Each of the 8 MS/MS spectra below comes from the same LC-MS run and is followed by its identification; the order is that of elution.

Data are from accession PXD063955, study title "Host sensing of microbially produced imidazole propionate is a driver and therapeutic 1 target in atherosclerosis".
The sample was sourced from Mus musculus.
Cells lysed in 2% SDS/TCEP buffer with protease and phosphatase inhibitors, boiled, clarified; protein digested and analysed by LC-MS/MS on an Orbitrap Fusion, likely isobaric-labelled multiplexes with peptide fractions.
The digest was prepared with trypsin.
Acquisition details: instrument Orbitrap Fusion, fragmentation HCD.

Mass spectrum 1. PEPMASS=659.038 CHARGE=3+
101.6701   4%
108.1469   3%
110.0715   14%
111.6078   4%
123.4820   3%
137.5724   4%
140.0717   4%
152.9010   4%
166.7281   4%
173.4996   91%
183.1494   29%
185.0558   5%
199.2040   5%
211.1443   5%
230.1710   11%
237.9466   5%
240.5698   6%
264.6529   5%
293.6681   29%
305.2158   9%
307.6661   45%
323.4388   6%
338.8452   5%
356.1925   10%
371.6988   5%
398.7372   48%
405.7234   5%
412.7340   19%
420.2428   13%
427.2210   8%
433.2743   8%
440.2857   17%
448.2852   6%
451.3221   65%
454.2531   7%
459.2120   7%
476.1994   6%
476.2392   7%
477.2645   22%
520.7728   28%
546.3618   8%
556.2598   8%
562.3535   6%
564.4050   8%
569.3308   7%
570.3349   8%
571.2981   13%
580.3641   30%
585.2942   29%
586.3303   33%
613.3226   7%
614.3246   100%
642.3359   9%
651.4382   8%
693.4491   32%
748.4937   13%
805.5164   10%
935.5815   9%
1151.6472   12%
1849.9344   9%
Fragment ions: 451.3221: y1; 580.3641: y2; 693.4491: y3; 935.5815: y5; 1151.6472: y7; 420.2428: b1; 477.2645: b2; 614.3246: b3; 307.6661: b3++; 356.1925: b4++; 412.7340: b5++; 520.7728: b7++; 585.2942: b8++; 562.3535: y2-H2O; 454.2531: b6-H2O++; 586.3303: a3; 183.1494: int PI-CO; 211.1443: int PI; 427.2210: int PITD; 459.2120: int ITDE; 556.2598: int PITDE; 110.0715: imm(H); 305.2158: tag ion
Top hit: [+304.2071]-DGHPITDELLEK[+304.2071]
Conf.: 99%

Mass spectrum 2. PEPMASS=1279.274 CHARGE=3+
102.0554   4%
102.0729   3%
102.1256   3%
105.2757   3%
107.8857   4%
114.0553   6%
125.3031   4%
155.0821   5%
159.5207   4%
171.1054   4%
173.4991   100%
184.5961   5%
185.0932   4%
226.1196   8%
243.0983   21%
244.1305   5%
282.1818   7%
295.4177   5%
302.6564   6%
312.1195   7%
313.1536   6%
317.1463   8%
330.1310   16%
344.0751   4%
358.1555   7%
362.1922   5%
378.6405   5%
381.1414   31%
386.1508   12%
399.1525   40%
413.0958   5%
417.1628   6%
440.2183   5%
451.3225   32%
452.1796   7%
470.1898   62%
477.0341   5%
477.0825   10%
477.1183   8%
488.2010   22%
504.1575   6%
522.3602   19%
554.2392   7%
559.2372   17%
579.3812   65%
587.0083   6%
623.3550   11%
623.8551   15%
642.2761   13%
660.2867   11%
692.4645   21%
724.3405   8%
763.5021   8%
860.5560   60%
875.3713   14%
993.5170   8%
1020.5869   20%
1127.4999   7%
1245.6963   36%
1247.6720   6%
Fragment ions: 451.3225: y1; 522.3602: y2; 579.3812: y3; 692.4645: y4; 763.5021: y5; 860.5560: y6; 1020.5869: y7; 1245.6963: y10; 623.3550: y10++; 114.0553: b1; 243.0983: b2; 330.1310: b3; 417.1628: b4; 488.2010: b5; 559.2372: b6; 660.2867: b7; 875.3713: b9; 312.1195: b3-H2O; 399.1525: b4-H2O; 470.1898: b5-H2O; 642.2761: b7-H2O; 155.0821: int PG; 185.0932: int SP; 226.1196: int PGA; 244.1305: int AAT; 282.1818: int PAL; 313.1536: int QSP; 317.1463: int TQS; 386.1508: int PGAC[+57.0215]; 554.2392: int PGAC[+57.0215]PA; 102.0554: imm(E); 623.8551: y10++ isotope
Top hit: [+42.0106]-AESSAATQSPSVSSSSSGAEPSALGGGGGSPGAC[+57.0215]PALGAK[+304.2071]
Conf.: 90%

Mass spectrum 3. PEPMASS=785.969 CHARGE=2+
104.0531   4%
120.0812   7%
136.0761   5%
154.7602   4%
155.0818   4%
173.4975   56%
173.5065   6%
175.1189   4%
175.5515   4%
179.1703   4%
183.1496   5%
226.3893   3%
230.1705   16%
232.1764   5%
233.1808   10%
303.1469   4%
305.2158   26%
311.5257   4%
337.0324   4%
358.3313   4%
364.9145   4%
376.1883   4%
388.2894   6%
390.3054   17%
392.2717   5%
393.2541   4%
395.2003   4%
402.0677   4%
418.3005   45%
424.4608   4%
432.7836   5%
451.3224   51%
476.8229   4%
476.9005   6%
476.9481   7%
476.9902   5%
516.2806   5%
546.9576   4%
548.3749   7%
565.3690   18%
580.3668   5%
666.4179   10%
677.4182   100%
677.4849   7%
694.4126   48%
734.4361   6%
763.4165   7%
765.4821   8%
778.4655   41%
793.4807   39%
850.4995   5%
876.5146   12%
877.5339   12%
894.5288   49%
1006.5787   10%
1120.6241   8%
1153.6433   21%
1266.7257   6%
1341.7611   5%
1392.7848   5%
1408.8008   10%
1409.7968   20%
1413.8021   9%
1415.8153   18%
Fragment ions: 451.3224: y1; 580.3668: y2; 677.4182: y3; 778.4655: y4; 877.5339: y5; 1006.5787: y6; 1153.6433: y7; 418.3005: b1; 565.3690: b2; 694.4126: b3; 793.4807: b4; 894.5288: b5; 1120.6241: b7; 876.5146: b5-H2O; 390.3054: a1; 666.4179: a3; 765.4821: a4; 376.1883: int FEV; 120.0812: imm(F); 305.2158: tag ion
Top hit: [+304.2071]-LFEVTPEK[+304.2071]
Conf.: 99%

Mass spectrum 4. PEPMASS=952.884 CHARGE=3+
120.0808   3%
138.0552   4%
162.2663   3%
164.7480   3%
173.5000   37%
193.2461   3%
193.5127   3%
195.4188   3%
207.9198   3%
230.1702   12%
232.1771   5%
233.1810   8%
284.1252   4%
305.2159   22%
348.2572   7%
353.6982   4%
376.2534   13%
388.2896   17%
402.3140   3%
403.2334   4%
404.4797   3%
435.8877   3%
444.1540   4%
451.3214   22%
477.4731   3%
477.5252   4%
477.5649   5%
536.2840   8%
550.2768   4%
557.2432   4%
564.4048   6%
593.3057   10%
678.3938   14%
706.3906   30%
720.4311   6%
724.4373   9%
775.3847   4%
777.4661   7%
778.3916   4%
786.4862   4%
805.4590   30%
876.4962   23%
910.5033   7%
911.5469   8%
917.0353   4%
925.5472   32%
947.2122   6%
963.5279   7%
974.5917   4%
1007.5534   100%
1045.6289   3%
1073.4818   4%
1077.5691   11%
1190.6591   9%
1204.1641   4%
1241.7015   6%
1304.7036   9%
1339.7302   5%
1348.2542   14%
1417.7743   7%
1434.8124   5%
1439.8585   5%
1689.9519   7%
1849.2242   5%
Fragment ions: 451.3214: y1; 564.4048: y2; 724.4373: y3; 910.5033: y5; 1007.5534: y6; 1439.8585: y7; 720.4311: y7++; 376.2534: b1; 536.2840: b2; 593.3057: b3; 706.3906: b4; 805.4590: b5; 876.4962: b6; 963.5279: b7; 1077.5691: b8; 1190.6591: b9; 1304.7036: b10; 1417.7743: b11; 925.5472: b12++; 917.0353: b12-NH3++; 348.2572: a1; 678.3938: a4; 777.4661: a5; 947.2122: precursor-NH3+++; 284.1252: int PGE; 444.1540: int PGEC[+57.0215]; 557.2432: int PGEC[+57.0215]L; 305.2159: tag ion
Top hit: [+304.2071]-AC[+57.0215]GLVASNLNLK[+304.2071]PGEC[+57.0215]LK[+304.2071]
Conf.: 99%

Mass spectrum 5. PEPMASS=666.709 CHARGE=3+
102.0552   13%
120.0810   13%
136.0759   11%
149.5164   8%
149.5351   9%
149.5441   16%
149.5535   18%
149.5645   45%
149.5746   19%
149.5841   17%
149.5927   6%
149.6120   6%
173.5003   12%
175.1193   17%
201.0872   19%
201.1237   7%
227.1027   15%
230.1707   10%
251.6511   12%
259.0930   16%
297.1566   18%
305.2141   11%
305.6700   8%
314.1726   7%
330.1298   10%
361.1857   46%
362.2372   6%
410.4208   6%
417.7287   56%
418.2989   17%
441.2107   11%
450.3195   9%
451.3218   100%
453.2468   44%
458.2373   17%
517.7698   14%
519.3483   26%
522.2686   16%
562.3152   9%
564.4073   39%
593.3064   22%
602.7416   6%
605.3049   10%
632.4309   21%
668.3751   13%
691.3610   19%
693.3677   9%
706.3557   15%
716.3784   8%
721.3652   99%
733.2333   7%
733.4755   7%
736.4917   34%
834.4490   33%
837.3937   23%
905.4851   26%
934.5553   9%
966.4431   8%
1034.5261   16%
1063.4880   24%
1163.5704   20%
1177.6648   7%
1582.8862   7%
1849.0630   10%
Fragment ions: 451.3218: y1; 564.4073: y2; 736.4917: y4; 362.2372: b1; 522.2686: b2; 593.3064: b3; 721.3652: b4; 834.4490: b5; 905.4851: b6; 1034.5261: b7; 1163.5704: b8; 693.3677: a4; 314.1726: int LAE; 330.1298: int AEE; 102.0552: imm(E); 305.2141: tag ion
Top hit: [+304.2071]-GC[+57.0215]AQLAEEVATLK[+304.2071]
Conf.: 90%
Looks chimeric with: [+304.2071]-LTITSNPEMTFPGER, charge 3, m/z 666.35; its peaks: 175.1193: y1; 361.1857: y3; 458.2373: y4; 519.3483: b2; 605.3049: y5; 632.4309: b3; 706.3557: y6; 733.4755: b4; 837.3937: y7; 934.5553: b6; 966.4431: y8; 1063.4880: y9

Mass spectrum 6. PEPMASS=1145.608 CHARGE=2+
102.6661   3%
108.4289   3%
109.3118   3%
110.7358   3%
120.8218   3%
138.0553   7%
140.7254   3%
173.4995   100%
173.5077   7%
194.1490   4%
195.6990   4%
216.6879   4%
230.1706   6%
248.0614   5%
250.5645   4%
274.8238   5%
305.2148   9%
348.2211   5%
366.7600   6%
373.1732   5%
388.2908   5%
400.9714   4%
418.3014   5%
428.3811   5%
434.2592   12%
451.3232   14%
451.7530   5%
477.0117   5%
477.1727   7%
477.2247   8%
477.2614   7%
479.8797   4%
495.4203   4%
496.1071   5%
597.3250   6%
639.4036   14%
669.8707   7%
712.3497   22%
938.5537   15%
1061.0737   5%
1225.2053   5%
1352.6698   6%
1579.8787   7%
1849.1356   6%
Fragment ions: 451.3232: y1; 639.4036: y3; 938.5537: y6; 434.2592: b1; 597.3250: b2; 712.3497: b3; 1352.6698: b9; 305.2148: tag ion
Top hit: [+304.2071]-EYDPDDSLIGEITSK[+304.2071]
Conf.: 90%

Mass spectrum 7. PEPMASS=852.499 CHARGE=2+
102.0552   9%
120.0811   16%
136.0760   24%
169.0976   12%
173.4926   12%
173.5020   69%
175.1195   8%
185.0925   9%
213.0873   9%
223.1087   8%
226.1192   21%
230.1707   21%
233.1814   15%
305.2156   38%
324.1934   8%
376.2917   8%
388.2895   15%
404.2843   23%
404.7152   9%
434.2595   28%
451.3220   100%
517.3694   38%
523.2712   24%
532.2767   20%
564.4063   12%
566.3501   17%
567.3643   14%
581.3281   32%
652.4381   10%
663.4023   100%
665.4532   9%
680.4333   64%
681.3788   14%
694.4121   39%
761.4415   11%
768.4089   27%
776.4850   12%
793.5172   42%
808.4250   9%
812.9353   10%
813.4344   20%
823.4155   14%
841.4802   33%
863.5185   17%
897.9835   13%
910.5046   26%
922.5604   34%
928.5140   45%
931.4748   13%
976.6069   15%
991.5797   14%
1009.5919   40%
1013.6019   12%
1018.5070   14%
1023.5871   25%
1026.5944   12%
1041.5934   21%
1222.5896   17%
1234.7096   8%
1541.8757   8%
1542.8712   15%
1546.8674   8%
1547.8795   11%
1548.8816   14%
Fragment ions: 451.3220: y1; 566.3501: y2; 663.4023: y3; 776.4850: y4; 863.5185: y5; 434.2595: b1; 581.3281: b2; 694.4121: b3; 841.4802: b4; 928.5140: b5; 1041.5934: b6; 910.5046: b5-H2O; 1023.5871: b6-H2O; 1013.6019: a6; 102.0552: imm(E); 120.0811: imm(F); 305.2156: tag ion
Top hit: [+304.2071]-EFLFSLPDK[+304.2071]
Conf.: 99%

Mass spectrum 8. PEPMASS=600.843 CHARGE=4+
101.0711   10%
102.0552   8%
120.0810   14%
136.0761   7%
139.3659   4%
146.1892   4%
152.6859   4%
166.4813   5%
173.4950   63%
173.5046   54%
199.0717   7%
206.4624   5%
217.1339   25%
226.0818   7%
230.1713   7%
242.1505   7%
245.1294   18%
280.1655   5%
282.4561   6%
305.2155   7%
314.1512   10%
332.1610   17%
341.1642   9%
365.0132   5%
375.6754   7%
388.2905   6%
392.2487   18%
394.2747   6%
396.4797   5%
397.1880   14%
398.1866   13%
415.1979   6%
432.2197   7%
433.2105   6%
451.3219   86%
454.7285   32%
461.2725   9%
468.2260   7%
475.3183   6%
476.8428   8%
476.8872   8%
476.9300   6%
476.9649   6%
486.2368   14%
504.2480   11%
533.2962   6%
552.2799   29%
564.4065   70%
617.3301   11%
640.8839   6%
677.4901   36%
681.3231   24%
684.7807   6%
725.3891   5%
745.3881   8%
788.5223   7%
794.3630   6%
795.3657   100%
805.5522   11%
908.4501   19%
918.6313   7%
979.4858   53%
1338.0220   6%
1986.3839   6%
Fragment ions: 451.3219: y1; 564.4065: y2; 677.4901: y3; 805.5522: y4; 918.6313: y5; 392.2487: b1; 552.2799: b2; 681.3231: b3; 795.3657: b4; 908.4501: b5; 979.4858: b6; 788.5223: y4-NH3; 217.1339: int PF-CO; 242.1505: int LQ; 245.1294: int PF; 314.1512: int PFS-H2O; 332.1610: int PFS; 433.2105: int PFST; 504.2480: int PFSTA; 617.3301: int PFSTAL; 101.0711: imm(Q); 102.0552: imm(E); 120.0810: imm(F); 305.2155: tag ion
Top hit: [+304.2071]-SC[+57.0215]ENLAPFSTALQLLK[+304.2071]
Conf.: 99%